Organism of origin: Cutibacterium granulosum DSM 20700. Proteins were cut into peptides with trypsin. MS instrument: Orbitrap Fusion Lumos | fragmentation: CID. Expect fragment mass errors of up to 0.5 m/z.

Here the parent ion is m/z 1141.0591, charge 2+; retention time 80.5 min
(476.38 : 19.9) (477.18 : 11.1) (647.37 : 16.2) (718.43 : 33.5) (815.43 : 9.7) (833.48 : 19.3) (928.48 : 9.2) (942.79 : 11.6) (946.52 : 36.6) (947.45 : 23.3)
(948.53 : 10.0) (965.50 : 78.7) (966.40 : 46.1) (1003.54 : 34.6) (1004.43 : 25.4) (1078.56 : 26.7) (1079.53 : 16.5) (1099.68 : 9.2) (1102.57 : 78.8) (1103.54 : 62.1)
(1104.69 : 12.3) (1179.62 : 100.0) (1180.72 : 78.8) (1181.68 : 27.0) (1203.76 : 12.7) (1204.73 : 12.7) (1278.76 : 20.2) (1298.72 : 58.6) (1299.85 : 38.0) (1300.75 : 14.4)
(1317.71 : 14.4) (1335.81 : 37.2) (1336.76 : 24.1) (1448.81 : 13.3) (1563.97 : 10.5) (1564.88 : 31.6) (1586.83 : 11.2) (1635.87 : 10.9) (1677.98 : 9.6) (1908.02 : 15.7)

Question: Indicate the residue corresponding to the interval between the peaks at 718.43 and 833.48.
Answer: A difference of 115.05 is observed; it matches aspartate (D), residue mass 115.03.

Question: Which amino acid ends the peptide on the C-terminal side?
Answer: R, arginine.

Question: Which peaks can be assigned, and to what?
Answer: y(10) 1179.62 | b(11) 1102.57 | y(10) 13C 1180.72 | y(8) 965.50 | b(11) 13C 1103.54 | b(13)-H2O 1298.72 | y(8) 13C 966.40 | b(13)-H2O 13C 1299.85 | y(12) 1335.81 | b(9) 946.52 | b(10) 1003.54 | b(7) 718.43 | y(9) 1078.56 | b(10) 13C 1004.43 | y(12) 13C 1336.76 | y(11) 1278.76 | y(4) 476.38 | b(8) 833.48 | y(9) 13C 1079.53 | b(6) 647.37 | y(12)-H2O 1317.71 | y(13) 1448.81 | b(12) 1203.76 | y(14) 1563.97 | b(8)-H2O 815.43 | b(16) 1677.98 | b(9)-H2O 928.48

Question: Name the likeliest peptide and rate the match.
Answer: (pyro)-QVTSTFADLGVTIDDMQTSLR
P(correct): 99%

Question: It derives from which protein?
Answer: ACT domain-containing protein (H641_07772, U1GBQ5), residues 104 to 124.

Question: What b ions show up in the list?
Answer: b6, b7, b8, b9, b10, b11, b12 and b16.

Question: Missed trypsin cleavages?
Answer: Zero.